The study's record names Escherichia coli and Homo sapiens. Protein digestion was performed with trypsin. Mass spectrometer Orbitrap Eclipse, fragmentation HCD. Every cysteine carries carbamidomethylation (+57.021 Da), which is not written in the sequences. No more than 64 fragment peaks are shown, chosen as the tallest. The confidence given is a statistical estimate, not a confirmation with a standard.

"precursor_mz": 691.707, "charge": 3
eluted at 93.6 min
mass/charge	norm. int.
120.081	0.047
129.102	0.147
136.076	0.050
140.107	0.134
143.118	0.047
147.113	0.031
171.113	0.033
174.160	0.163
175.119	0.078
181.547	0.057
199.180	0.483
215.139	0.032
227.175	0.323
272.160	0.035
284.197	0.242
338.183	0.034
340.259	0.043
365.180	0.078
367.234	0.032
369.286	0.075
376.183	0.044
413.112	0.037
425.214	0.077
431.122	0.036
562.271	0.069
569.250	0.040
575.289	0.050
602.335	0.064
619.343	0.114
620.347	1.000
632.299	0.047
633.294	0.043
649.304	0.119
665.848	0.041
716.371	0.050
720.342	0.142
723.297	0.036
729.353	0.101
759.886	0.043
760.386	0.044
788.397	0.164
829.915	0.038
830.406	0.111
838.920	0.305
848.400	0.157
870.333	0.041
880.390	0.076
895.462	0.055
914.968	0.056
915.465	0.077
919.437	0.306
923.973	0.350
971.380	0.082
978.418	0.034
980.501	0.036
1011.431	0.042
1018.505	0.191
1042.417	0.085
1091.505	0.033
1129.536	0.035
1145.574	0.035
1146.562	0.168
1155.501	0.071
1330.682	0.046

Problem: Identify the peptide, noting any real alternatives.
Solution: LLGLTGSTK[Propionyl]QVAQASHSYR (confidence 90%)

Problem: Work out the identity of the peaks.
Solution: 136.076 is imm(Y), 143.118 is int. LG-CO, 171.113 is int. LG, 175.119 is y1, 199.180 is a2, 215.139 is int. LT, 227.175 is b2, 272.160 is int. GLT, 284.197 is b3, 338.183 is y2, 425.214 is y3, 562.271 is y4, 649.304 is y5, 665.848 is y11^2, 716.371 is y12^2, 720.342 is y6, 759.886 is y13^2, 760.386 is y13^2 M+1, 788.397 is y14^2, 829.915 is y15-H2O^2, 838.920 is y15^2, 848.400 is y7, 895.462 is y16^2, 914.968 is y17-H2O^2, 915.465 is y17-NH3^2, 919.437 is y8, 923.973 is y17^2, 1018.505 is y9, 1129.536 is y10-NH3, 1146.562 is y10, 1330.682 is y11